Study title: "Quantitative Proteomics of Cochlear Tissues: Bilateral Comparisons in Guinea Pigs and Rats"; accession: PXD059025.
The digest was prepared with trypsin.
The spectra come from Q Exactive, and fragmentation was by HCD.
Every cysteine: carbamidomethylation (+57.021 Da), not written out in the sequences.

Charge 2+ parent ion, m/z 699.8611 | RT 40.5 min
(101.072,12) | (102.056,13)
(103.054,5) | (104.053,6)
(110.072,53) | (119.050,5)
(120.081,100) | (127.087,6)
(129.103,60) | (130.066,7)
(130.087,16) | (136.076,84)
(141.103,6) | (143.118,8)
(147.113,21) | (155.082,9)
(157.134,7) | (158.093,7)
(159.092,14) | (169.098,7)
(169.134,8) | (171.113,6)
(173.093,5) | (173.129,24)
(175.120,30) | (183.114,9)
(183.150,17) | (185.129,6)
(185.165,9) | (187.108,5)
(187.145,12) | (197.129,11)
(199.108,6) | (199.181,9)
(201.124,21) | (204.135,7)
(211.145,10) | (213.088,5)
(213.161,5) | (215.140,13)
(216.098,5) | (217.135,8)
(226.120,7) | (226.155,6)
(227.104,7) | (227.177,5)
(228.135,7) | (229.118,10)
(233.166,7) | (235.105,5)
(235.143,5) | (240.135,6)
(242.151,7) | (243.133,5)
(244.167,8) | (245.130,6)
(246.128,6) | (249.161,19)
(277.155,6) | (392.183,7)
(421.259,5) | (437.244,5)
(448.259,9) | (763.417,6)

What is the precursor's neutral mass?
M = (m/z − 1.00728) × 2 = 1397.708 Da.

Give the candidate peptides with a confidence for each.
YLDLMLNDFVR
Reliability: 0.98

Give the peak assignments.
[(104.053, "imm M"), (120.081, "imm F"), (136.076, "imm Y"), (158.093, "y(1)-NH3"), (175.120, "y(1)"), (249.161, "a(2)"), (277.155, "b(2)"), (392.183, "b(3)"), (421.259, "y(3)"), (763.417, "y(6)")]

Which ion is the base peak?
The annotation at m/z 120.081 is imm F, which stands for the immonium ion of phenylalanine.

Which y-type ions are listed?
y1, y3 and y6.